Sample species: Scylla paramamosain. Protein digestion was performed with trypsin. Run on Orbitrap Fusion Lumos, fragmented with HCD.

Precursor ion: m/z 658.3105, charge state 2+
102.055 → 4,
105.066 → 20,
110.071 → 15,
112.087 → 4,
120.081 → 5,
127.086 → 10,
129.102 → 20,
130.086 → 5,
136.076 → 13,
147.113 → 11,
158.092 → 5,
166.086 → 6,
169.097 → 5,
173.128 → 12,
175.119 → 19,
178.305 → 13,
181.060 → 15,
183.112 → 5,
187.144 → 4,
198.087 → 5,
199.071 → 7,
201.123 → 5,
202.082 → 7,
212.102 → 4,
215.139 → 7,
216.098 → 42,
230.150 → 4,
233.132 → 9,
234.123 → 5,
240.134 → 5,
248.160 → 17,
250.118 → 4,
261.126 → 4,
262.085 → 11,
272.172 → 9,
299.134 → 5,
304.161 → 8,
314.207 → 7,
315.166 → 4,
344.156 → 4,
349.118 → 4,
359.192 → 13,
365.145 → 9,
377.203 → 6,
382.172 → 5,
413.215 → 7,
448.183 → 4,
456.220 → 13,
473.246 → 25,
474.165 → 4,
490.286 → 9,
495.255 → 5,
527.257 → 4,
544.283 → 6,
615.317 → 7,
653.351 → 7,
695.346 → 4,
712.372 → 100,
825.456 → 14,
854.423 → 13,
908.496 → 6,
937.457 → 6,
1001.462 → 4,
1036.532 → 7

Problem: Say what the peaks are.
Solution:
y1 147.113
y2 248.160
y3 377.203
y4 490.286
y5 653.351
y7 854.423
y8 1001.462
b2 216.098
b3 315.166
y1-H2O 129.102
y1-NH3 130.086
y2-H2O 230.150
y3-H2O 359.192
y8-CH4SO 937.457
y9-CH4SO 1036.532
b2-H2O 198.087
b2-NH3 199.071
M(+15.99)SN internal 349.118
SNY internal 365.145
VM(+15.99)SN internal 448.183
Imm-E 102.055
Imm-Y 136.076

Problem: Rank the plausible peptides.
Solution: SQVM(+15.99)SNYLETK (confidence 0.99)

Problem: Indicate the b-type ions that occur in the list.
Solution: b2 and b3.